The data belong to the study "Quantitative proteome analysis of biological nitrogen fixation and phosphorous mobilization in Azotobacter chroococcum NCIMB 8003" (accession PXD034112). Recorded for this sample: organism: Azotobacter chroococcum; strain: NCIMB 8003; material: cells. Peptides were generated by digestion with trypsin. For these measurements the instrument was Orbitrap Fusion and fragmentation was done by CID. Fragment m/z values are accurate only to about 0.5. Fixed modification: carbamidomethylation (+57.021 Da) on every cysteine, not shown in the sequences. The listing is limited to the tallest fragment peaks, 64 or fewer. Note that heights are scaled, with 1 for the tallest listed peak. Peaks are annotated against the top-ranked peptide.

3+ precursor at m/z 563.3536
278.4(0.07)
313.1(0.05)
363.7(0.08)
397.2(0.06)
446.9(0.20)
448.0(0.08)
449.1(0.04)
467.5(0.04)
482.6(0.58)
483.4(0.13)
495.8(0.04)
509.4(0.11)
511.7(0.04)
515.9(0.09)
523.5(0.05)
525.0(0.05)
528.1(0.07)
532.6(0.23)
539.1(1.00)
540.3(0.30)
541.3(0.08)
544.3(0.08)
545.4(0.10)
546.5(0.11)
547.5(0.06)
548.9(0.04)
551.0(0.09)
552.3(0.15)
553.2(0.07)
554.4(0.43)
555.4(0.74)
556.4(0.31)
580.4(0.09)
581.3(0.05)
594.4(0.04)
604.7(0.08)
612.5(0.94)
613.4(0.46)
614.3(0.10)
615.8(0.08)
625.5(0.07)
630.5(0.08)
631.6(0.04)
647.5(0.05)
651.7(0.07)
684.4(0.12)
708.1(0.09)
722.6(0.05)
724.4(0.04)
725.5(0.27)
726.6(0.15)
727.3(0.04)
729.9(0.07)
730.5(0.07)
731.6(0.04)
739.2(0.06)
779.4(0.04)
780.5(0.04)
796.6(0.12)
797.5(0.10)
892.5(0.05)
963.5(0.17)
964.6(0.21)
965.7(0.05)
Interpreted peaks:
482.6 → b11 2+
532.6 → y11 2+
539.1 → b12 2+
554.4 → b6
555.4 → y5
556.4 → y5 M+1
612.5 → y6
613.4 → y6 M+1
615.8 → b14 2+
625.5 → b7
708.1 → b16 2+
722.6 → b8
725.5 → y7
726.6 → y7 M+1
796.6 → y8
892.5 → b10
963.5 → b11
Putative IDs:
1. LQAVAAAPGIAIGPALVR | 99%
Modified residues: none
Molecular formula: C77H134N22O20
Calculated mass: 1687.0145 Da
Mass error: +14.5 ppm
Explained intensity: 60%
Backbone bonds with an ion: 9 of 17
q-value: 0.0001
Measured neutral mass: 1687.039 Da